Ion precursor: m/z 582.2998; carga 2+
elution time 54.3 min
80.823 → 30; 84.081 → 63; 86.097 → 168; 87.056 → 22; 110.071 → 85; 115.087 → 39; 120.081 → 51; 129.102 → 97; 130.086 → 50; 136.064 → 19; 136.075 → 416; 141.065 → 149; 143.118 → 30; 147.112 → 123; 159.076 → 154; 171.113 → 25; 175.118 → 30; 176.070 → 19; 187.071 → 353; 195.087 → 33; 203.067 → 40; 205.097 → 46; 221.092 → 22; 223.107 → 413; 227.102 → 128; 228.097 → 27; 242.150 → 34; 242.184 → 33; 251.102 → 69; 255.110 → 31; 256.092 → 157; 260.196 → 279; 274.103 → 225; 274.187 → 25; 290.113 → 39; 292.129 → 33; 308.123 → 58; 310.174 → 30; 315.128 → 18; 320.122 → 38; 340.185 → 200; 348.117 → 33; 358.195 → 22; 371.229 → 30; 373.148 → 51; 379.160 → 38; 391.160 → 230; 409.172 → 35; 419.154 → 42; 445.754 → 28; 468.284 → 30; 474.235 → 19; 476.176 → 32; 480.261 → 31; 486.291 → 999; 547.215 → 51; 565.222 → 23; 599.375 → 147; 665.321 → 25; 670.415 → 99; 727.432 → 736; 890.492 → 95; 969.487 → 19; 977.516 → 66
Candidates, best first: unknown
Neutral mass: 1162.585 Da

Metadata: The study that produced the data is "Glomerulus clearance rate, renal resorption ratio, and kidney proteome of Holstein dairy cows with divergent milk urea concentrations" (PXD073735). Source organism: Bos taurus. The sample: strain: German Holstein; material: kidney cortex and medulla; medium: total mixed ration, 15% crude protein. Enzyme used for proteolysis: trypsin. Analysis was carried out on Q Exactive HF.